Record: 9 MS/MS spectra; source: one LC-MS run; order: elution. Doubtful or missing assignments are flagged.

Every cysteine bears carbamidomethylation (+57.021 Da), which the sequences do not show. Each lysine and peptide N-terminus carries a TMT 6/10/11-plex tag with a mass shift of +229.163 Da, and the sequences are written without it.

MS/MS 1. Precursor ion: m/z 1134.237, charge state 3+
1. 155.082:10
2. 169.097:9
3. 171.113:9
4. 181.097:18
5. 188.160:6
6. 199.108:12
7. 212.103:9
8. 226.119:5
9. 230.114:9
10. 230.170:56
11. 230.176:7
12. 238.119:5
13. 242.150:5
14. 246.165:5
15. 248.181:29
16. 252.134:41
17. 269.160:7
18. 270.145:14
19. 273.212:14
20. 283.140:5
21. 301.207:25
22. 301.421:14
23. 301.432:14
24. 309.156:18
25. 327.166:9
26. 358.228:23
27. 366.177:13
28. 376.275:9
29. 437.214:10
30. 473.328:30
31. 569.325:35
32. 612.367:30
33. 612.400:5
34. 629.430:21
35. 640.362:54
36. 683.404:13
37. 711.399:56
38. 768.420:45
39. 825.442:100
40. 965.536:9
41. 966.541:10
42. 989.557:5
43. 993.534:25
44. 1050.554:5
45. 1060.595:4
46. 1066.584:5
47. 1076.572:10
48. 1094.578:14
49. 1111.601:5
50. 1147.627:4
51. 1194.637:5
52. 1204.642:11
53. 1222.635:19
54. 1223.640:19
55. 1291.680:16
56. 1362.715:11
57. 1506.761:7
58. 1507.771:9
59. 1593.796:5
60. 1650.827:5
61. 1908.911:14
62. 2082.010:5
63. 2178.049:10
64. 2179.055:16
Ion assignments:
  376.275 y1
  473.328 y2
  629.430 y3
  989.557 y7
  1060.595 y8
  1147.627 y9
  1204.642 y10
  1291.680 y11
  1362.715 y12
  1506.761 y14
  1593.796 y15
  1650.827 y16
  1908.911 y20
  2178.049 y23
  301.207 b1
  358.228 b2
  569.325 b4
  640.362 b5
  711.399 b6
  768.420 b7
  825.442 b8
  993.534 b10
  1094.578 b11
  1222.635 b12
  612.400 y3-NH3
  1076.572 b11-H2O
  273.212 a1
  612.367 a5
  683.404 a6
  965.536 a10
  1066.584 a11
  1194.637 a12
  155.082 int(GP)
  169.097 int(PA)
  171.113 int(PT-CO)
  181.097 int(PT-H2O)
  199.108 int(PT)
  212.103 int(PN)
  226.119 int(QP)
  230.114 int(TQ)
  252.134 int(PAT-H2O)
  270.145 int(PAT)
  283.140 int(PNA)
  309.156 int(TQP-H2O)
  327.166 int(TQP)
  230.170 tag ion
  966.541 a10 isotope
  1223.640 b12 isotope
  1507.771 y14 isotope
  2179.055 y23 isotope
First choice: AGPNAAGGPATQPTAGGGSGSGSASGSASSGERPK via the M+1 peak
ID confidence: 99%
Other contenders: n/a
Backbone bonds with an ion: 23 of 34 | Order taken from the database: P3-N4, P9-A10, P13-A15, G16-S19, G22-S23, S29-E32

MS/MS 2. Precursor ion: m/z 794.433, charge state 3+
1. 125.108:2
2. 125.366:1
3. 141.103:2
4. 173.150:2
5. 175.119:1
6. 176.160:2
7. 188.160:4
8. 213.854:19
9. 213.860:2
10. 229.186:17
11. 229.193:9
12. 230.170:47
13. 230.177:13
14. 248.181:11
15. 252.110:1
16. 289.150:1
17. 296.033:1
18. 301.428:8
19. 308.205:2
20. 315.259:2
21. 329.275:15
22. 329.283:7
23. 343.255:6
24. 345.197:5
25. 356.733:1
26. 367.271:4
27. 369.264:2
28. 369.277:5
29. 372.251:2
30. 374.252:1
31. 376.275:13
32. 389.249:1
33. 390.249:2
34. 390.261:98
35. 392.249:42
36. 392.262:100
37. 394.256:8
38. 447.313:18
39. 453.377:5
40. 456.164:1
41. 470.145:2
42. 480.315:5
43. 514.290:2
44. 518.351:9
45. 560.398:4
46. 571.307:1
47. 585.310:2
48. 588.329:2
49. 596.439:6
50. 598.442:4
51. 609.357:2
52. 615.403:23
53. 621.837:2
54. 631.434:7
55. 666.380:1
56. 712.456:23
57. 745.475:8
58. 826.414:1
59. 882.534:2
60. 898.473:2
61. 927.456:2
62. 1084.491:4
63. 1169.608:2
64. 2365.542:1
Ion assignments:
  376.275 y1
  447.313 y2
  518.351 y3
  615.403 y4
  308.205 y4 2+
  712.456 y5
  356.733 y5 2+
  345.197 b1
  588.329 b3
  1169.608 b9
  585.310 b9 2+
  571.307 b3-NH3
  826.414 b14-H2O 2+
  230.170 tag ion
First choice: N[+0.9840]SRPSSPVNTPSSQPPAAK
ID confidence: 90%
Other contenders: n/a
Backbone bonds with an ion: 8 of 18 | Order taken from the database: S2-R3, P4-N9, T10-Q14

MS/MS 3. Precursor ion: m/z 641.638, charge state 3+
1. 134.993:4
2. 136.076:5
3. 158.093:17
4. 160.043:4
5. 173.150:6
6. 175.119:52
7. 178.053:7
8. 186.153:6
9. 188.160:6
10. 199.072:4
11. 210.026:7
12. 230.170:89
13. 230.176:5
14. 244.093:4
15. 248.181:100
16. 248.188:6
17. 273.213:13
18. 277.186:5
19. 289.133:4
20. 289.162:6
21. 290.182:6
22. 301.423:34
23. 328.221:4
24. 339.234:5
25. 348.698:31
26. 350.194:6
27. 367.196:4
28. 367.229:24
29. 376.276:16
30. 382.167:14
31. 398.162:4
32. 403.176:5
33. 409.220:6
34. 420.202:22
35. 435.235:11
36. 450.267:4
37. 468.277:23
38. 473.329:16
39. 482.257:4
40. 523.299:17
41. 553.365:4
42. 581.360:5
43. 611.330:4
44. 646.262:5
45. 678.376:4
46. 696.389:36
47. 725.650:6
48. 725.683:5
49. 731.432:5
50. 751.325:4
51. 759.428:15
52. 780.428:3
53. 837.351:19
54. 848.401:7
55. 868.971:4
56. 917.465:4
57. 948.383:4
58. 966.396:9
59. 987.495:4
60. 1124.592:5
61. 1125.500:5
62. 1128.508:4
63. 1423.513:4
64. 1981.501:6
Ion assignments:
  175.119 y1
  420.202 y3
  837.351 y7
  966.396 y8
  367.229 b1
  468.277 b2
  581.360 b3
  696.389 b4
  348.698 b4 2+
  158.093 y1-NH3
  289.133 y2-NH3
  403.176 y3-NH3
  646.262 y5-NH3
  948.383 y8-H2O
  450.267 b2-H2O
  678.376 b4-H2O
  339.234 a1
  553.365 a3
  230.170 tag ion
First choice: HTLDM[+15.9949]LESSQDNMR via the M+1 peak
ID confidence: 99%
Other contenders: n/a
Backbone bonds with an ion: 8 of 13 | Order taken from the database: M5-L6, S8-D11, N12-M13

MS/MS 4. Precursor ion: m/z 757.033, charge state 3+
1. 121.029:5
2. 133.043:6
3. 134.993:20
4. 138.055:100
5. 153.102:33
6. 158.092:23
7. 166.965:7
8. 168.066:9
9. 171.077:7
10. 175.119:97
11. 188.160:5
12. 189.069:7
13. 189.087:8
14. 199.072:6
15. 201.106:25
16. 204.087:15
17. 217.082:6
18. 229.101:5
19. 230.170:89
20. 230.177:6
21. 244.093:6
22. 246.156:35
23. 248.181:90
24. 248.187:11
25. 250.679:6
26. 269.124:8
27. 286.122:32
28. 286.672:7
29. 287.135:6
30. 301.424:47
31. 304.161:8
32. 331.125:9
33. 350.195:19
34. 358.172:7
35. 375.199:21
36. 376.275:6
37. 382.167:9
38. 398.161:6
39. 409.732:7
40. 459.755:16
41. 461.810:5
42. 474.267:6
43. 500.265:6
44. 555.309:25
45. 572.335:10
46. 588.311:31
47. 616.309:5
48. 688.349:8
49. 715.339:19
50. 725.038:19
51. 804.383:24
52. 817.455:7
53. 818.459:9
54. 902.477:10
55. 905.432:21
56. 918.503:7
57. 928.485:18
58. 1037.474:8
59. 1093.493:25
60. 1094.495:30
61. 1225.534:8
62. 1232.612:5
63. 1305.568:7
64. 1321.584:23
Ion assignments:
  175.119 y1
  304.161 y2
  375.199 y3
  474.267 y4
  588.311 y5
  804.383 y7
  905.432 y8
  1093.493 y10
  1321.584 y12
  572.335 b3
  286.672 b3 2+
  616.309 b9 2+
  158.092 y1-NH3
  287.135 y2-NH3
  358.172 y3-NH3
  555.309 b3-NH3
  715.339 b4-NH3
  928.485 b6-H2O
  286.122 int(PMG)
  331.125 int(SEN)
  133.043 imm. C(cam)
  230.170 tag ion
  1094.495 y10 isotope
First choice: ARDCLTPMGMTSENVAER via the M+2 peak
ID confidence: 99%
Other contenders: n/a
Backbone bonds with an ion: 11 of 17 | Order taken from the database: A1-D3, C4-T6, P7-M8, S12-E13

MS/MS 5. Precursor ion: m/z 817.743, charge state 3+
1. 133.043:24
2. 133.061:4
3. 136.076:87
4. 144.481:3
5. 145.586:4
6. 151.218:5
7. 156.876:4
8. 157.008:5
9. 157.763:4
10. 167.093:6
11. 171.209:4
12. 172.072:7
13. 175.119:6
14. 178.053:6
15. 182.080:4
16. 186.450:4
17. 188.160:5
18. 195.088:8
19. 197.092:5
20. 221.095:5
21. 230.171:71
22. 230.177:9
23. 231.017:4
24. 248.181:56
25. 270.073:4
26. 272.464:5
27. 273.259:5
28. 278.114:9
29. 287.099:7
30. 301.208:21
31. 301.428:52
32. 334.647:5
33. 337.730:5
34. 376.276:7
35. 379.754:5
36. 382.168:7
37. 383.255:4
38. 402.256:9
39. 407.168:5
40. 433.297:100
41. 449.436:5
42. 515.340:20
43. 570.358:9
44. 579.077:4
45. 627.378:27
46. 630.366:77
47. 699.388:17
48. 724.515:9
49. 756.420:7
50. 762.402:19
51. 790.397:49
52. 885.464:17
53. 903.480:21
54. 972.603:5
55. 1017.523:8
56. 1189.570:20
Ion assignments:
  376.276 y1
  433.297 y2
  570.358 y3
  627.378 y4
  756.420 y5
  885.464 y6
  301.208 b1
  402.256 b2
  515.340 b3
  630.366 b4
  790.397 b5
  903.480 b6
  1017.523 b7
  1189.570 b9
  762.402 a5
  167.093 int(GH-CO)
  172.072 int(NG)
  195.088 int(GH)
  278.114 int(YN)
  287.099 int(NGD)
  133.043 imm. C(cam)
  136.076 imm. Y
  230.171 tag ion
First choice: ATLDCLNGDYNVEEGHGK via the M+1 peak
ID confidence: 98%
Other contenders: n/a
Backbone bonds with an ion: 14 of 17 | Order taken from the database: G8-D9, Y10-V12

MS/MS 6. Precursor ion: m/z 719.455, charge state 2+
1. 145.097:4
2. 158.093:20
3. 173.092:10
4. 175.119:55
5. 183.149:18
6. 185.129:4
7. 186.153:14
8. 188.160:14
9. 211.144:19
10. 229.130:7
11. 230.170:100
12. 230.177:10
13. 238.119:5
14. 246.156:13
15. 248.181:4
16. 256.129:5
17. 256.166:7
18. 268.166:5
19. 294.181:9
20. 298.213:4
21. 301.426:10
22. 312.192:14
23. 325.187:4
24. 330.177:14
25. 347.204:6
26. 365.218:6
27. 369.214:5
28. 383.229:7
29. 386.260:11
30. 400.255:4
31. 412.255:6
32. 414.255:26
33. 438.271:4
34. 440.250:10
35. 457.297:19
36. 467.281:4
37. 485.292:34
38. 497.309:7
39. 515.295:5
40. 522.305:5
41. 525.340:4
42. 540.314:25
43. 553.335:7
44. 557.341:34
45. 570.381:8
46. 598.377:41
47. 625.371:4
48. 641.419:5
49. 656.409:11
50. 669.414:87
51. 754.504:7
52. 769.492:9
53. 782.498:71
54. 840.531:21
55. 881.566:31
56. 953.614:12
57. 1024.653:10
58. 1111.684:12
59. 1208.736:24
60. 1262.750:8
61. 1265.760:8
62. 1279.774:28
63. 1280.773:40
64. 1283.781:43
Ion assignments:
  175.119 y1
  246.156 y2
  347.204 y3
  557.341 y5
  656.409 y6
  769.492 y7
  840.531 y8
  953.614 y9
  1024.653 y10
  1111.684 y11
  414.255 b2
  485.292 b3
  598.377 b4
  669.414 b5
  782.498 b6
  881.566 b7
  158.093 y1-NH3
  229.130 y2-NH3
  330.177 y3-NH3
  540.314 y5-NH3
  412.255 y8-NH3 2+
  467.281 b3-H2O
  386.260 a2
  457.297 a3
  570.381 a4
  641.419 a5
  754.504 a6
  145.097 int(TA-CO)
  173.092 int(TA)
  183.149 int(PL-CO)
  185.129 int(AL)
  211.144 int(PL)
  256.166 int(ALA)
  294.181 int(PLT-H2O)
  298.213 int(LAL)
  312.192 int(PLT)
  383.229 int(PLTA)
  230.170 tag ion
First choice: PSALALVPLTAR
ID confidence: 99%
Other contenders: n/a
Backbone bonds with an ion: 10 of 11 | Order taken from the database: P8-L9

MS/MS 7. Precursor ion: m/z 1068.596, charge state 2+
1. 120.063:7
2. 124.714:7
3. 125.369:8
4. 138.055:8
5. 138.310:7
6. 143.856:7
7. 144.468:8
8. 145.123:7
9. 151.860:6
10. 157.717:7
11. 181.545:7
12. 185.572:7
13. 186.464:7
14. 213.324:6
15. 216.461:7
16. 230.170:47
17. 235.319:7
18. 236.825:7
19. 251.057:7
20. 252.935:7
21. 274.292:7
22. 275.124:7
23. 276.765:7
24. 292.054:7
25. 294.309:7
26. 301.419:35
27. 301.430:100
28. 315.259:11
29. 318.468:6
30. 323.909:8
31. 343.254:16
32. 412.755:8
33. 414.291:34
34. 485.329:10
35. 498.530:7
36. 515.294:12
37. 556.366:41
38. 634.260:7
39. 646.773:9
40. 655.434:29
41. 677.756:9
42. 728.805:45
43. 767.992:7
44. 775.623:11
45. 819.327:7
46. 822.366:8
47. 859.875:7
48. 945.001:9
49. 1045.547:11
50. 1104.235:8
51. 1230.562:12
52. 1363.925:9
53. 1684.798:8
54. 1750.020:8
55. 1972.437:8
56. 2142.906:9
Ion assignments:
  343.254 b1
  414.291 b2
  485.329 b3
  556.366 b4
  655.434 b5
  315.259 a1
  230.170 tag ion
First choice: LAAAVATTVPFSATM[+15.9949]SPVR via the M+1 peak
ID confidence: 45%
Other contenders: LAAAVATTVPFSATMSP[+15.9949]VR via the M+1 peak [10%]; LAAAVATTVP[+15.9949]FSATMSPVR via the M+1 peak [10%]
The doubt is over which residue is modified.

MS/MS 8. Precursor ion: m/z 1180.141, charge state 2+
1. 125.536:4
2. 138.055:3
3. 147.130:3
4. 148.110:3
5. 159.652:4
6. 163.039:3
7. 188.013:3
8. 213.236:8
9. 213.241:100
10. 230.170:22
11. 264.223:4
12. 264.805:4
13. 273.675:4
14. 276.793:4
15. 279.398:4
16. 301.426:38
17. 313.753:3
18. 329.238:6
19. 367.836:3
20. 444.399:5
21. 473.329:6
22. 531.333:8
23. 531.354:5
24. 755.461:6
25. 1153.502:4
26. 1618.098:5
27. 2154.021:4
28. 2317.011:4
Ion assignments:
  473.329 y2
  755.461 y5
  329.238 b1
  531.333 b3
  230.170 tag ion
First choice: VTTWYQYGFVQPQGPK via the M+2 peak
ID confidence: 70%
Other contenders: n/a

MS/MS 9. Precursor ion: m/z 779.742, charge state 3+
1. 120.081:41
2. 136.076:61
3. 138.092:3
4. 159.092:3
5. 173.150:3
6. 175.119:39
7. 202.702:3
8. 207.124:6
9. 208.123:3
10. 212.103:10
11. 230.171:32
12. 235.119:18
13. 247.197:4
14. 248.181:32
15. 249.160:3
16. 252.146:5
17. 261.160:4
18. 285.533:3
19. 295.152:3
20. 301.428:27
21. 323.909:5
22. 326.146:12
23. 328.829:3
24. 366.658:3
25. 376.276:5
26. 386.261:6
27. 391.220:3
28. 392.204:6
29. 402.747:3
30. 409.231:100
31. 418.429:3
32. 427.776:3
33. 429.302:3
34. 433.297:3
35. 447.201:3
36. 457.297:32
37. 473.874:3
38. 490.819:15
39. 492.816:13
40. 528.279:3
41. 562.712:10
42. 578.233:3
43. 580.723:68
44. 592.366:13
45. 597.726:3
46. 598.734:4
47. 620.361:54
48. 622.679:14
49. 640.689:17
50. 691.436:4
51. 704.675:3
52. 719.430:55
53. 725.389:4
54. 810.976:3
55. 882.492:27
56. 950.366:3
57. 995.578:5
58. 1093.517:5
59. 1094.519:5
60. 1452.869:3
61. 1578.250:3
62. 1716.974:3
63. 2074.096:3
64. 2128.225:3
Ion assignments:
  175.119 y1
  409.231 y3
  1093.517 y9
  386.261 b2
  457.297 b3
  620.361 b4
  719.430 b5
  882.492 b6
  995.578 b7
  295.152 y2-NH3
  391.220 y3-H2O
  392.204 y3-NH3
  429.302 a3
  592.366 a4
  691.436 a5
  207.124 int(PH-CO)
  212.103 int(PN)
  235.119 int(PH)
  261.160 int(LF)
  326.146 int(PNN)
  447.201 int(PDPH)
  120.081 imm. F
  136.076 imm. Y
  230.171 tag ion
  1094.519 y9 isotope
First choice: GVAYVYLFTPNNFPDPHR via the M+1 peak
ID confidence: 99%
Other contenders: n/a
Backbone bonds with an ion: 9 of 17 | Order taken from the database: G1-V2, F8-T9, P10-D15, P16-H17

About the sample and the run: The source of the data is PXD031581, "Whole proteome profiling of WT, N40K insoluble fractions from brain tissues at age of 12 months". organism=Mus musculus. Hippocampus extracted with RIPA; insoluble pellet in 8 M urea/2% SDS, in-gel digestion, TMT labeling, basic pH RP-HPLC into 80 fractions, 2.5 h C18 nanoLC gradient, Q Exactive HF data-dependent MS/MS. Digested with trypsin. Acquisition details: instrument Q Exactive HF, fragmentation HCD.